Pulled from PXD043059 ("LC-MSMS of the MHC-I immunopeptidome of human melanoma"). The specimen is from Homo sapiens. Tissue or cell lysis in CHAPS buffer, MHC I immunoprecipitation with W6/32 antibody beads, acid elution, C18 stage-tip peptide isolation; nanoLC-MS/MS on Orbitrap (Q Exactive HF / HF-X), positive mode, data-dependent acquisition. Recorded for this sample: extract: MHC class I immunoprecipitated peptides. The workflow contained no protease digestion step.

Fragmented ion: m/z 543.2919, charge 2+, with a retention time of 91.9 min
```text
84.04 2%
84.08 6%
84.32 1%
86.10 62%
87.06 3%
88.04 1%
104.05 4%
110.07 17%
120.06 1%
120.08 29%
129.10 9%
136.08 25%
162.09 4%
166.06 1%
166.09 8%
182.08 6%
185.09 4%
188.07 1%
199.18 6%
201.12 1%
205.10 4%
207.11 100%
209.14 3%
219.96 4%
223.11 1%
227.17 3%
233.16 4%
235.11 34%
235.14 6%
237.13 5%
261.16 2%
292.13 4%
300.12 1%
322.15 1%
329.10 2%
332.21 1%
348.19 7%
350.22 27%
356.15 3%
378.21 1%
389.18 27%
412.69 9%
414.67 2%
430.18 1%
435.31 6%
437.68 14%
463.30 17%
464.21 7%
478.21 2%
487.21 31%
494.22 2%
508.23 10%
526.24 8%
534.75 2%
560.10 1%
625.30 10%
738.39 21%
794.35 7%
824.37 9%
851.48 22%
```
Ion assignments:
ion	m/z
y_1 +W	205.10
y_2 +S	292.13
y_3 +P	389.18
y_4 +H	526.24
y_5 +V	625.30
y_6 +I	738.39
y_7 +I	851.48
b_2 +SF	235.11
b_3 +I	348.19
y_4-H2O	508.23
a_2	207.11
int(PS)	185.09
int(II-CO)	199.18
int(VH-CO)	209.14
int(II)	227.17
int(FI-CO)	233.16
int(VH)	237.13
int(FI)	261.16
int(HPS)	322.15
int(IVH)	350.22
int(IIVH)	463.30
immonium L/I	86.10
immonium H	110.07
immonium F	120.08
Call: SFIIVHPSW, 99%
Modified residues: none | Formula: C54H76N12O12 | Source protein: Protein prune homolog 2 (PRUNE2, Q8WUY3) | Location: 2995-3003 | Organism: Homo sapiens